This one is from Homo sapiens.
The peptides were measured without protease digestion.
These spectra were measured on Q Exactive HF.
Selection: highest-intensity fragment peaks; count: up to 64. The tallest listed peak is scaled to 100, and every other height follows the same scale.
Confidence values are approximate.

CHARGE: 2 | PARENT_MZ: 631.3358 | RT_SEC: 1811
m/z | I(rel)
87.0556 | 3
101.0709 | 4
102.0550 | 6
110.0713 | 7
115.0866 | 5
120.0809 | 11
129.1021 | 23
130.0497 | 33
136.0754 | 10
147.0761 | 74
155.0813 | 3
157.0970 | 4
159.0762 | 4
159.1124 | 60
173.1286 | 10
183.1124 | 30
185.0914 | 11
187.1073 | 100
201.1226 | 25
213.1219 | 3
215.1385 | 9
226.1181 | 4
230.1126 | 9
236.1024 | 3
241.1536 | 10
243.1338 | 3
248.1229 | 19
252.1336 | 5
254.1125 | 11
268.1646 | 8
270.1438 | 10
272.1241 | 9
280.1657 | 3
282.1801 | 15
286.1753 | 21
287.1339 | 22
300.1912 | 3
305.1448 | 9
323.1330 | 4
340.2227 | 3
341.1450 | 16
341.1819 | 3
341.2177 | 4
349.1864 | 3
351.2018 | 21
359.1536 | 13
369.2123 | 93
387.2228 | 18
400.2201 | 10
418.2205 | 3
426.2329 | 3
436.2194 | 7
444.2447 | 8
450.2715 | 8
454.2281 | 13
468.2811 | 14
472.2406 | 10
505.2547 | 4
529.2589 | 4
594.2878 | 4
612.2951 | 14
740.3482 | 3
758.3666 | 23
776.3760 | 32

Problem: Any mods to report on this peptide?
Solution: No, there is none to report.

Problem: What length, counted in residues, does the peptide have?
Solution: Residue count: 13.

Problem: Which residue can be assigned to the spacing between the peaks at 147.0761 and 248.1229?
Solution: The spacing of 101.0468 matches threonine (T), whose residue mass is 101.0477.

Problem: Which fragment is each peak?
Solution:
* 101.0709 = imm(Q)
* 130.0497 = y1-NH3+
* 147.0761 = y1+
* 157.0970 = internal-PS-CO
* 159.0762 = internal-GT
* 159.1124 = a2+
* 173.1286 = internal-VT-CO
* 183.1124 = internal-VT-H2O
* 185.0914 = internal-PS
* 187.1073 = b2+
* 201.1226 = internal-VT
* 230.1126 = y2-H2O+
* 248.1229 = y2+
* 254.1125 = internal-PSS-H2O
* 268.1646 = b3-H2O+
* 272.1241 = internal-PSS
* 282.1801 = internal-VVT-H2O
* 286.1753 = b3+
* 287.1339 = y3-H2O+
* 300.1912 = internal-VVT
* 305.1448 = y3+
* 359.1536 = internal-PSSS
* 369.2123 = b4-H2O+
* 387.2228 = b4+
* 400.2201 = y4-H2O+
* 468.2811 = b5-H2O+
* 472.2406 = internal-PSSSL
* 529.2589 = internal-PSSSLG
* 758.3666 = y8-H2O+
* 776.3760 = y8+

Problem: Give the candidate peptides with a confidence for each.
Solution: SVVTVPSSSLGTQ
Confidence: near certain
Alternatives: none close

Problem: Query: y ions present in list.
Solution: y1, y2, y3 and y8.

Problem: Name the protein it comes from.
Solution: Immunoglobulin gamma-1 heavy chain (P0DOX5), residues 186 to 198 (not unique: other genes encoding it, 2).